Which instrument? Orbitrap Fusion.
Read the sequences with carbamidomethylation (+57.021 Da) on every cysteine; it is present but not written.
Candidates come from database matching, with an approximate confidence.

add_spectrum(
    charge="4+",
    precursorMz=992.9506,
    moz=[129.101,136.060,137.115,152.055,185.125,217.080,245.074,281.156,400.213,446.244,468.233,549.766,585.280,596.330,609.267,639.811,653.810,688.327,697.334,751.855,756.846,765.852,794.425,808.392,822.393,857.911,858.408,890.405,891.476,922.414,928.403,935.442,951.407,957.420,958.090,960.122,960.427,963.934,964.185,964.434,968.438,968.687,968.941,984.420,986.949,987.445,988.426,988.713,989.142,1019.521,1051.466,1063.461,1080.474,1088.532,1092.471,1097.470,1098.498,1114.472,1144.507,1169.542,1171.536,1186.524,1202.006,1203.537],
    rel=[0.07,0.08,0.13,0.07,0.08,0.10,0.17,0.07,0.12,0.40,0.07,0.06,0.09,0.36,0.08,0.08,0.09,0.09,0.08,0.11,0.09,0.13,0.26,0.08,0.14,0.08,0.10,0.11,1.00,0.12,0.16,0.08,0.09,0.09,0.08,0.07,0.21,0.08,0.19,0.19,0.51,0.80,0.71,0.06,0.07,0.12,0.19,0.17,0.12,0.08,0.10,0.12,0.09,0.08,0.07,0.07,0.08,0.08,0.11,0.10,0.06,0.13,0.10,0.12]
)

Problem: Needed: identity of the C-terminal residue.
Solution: R, that is, arginine.

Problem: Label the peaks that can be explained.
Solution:
mz,ion
185.13,y1
217.08,int ED-CO
245.07,int ED
281.16,b2
400.21,y3
446.24,y8 2+
468.23,b8 2+
549.77,b9 2+
585.28,b10 2+
596.33,y5
653.81,b11 2+
688.33,b12-H2O 2+
697.33,b12 2+
756.85,b13-H2O 2+
765.85,b13 2+
794.43,y7
822.39,b14 2+
857.91,b15 2+
858.41,b15 2+ isotope
891.48,y8
922.41,b16 2+
928.40,b24 3+
935.44,b8
964.43,y33 4+
968.44,p-H3PO4 4+
968.69,p-H3PO4 4+ isotope
968.94,p-H3PO4 4+ 2nd isotope
986.95,b17 2+
987.45,b17 2+ isotope
988.43,p-H2O 4+
1019.52,y9
1051.47,b18 2+
1063.46,y18 2+
1088.53,y10-H3PO4
1098.50,b9
1114.47,y20-H3PO4 2+
1144.51,b20 2+
1169.54,b10
1186.52,y10
1202.01,b21 2+

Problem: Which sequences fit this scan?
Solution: NR[Label:13C(6)15N(4)]PGLSYHYAHSHLAEEEGEDK[Label:13C(6)15N(2)]EDS[Phospho]QPPTPVSQR[Label:13C(6)15N(4)] - 0.99